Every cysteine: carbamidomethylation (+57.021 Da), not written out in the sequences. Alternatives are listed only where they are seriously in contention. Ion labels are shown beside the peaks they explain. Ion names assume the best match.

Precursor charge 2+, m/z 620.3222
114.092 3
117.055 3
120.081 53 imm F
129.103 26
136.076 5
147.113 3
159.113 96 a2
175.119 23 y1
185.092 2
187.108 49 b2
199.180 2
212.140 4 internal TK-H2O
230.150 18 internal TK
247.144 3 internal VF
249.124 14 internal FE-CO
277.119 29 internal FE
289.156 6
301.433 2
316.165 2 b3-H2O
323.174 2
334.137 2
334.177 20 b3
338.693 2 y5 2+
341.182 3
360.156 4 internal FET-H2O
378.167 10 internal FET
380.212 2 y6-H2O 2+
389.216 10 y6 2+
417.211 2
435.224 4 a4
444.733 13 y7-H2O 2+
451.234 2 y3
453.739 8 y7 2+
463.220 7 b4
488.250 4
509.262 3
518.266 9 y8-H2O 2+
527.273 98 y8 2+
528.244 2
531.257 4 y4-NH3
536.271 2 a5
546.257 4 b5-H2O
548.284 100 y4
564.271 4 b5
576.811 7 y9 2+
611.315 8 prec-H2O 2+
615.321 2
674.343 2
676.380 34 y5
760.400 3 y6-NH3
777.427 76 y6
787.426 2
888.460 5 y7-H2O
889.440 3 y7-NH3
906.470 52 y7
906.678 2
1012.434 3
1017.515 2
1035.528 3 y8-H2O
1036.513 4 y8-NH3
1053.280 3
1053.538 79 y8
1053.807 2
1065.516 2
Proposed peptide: SVFETKPFER
Match probability: 0.99
PTMs: none
Calculated monoisotopic mass: 1238.6295 Da
Matched intensity: 91%
Protein's organism: Danio rerio
Neutral mass: 1238.630 Da

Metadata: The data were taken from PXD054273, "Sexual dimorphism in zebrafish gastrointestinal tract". In terms of species, the sample is from Danio rerio. Sample details: material: gastrointestinal tract. Proteolytic enzyme: trypsin. The measurements used Q Exactive HF as the mass spectrometer and HCD for fragmentation.